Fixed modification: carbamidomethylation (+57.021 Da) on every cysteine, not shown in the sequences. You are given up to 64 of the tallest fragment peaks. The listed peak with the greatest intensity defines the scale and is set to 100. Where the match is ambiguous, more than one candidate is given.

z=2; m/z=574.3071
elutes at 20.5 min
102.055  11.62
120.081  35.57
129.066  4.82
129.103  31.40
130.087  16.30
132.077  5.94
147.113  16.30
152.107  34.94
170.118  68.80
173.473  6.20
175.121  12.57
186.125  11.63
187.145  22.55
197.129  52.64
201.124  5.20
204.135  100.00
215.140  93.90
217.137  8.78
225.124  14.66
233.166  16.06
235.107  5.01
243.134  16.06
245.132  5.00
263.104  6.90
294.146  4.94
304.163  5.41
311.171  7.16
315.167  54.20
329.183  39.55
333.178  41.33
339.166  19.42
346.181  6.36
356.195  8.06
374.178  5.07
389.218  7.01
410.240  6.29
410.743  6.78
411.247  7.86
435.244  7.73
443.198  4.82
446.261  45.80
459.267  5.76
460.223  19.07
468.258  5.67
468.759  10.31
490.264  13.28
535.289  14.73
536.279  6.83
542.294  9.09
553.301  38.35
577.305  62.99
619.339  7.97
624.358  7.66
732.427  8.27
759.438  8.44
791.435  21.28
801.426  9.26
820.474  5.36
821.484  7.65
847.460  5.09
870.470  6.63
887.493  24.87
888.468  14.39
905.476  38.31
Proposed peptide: ELNK[hydroxyisobutyryl]MLEGK
Certainty: probable
Formula: C49H86N12O17S | Calculated mass: 1146.5955 Da | Explained intensity: 59% | Protein match: Dihydrolipoyllysine-residue acetyltransferase component of pyruvate dehydrogenase complex, mitochondrial (Dlat, Q8BMF4) | Location: 458-466 | Protein's organism: Mus musculus | Order not fixed by the main ion series: E1-L2
Peaks accounted for:
  102.06 a1
  129.10 y1-H2O
  130.09 y1-NH3
  147.11 y1
  186.13 y2-H2O
  204.14 y2
  215.14 a2
  217.14 int(ML-CO)
  225.12 b2-H2O
  243.13 b2
  245.13 int(ML)
  315.17 y3-H2O
  329.18 a3
  333.18 y3
  339.17 b3-H2O
  346.18 int(K[hydroxyisobutyryl]M)
  374.18 int(MLE)
  446.26 y4
  459.27 int(K[hydroxyisobutyryl]ML)
  460.22 int(NK[hydroxyisobutyryl]M)
  553.30 b4-H2O
  577.31 y5
  791.44 y6
  905.48 y7

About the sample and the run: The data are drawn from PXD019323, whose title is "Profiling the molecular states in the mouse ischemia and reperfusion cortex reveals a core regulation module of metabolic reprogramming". This one is from Mus musculus. Digestion enzyme: trypsin. The instrument in this experiment was Q Exactive Plus; ions were fragmented by HCD.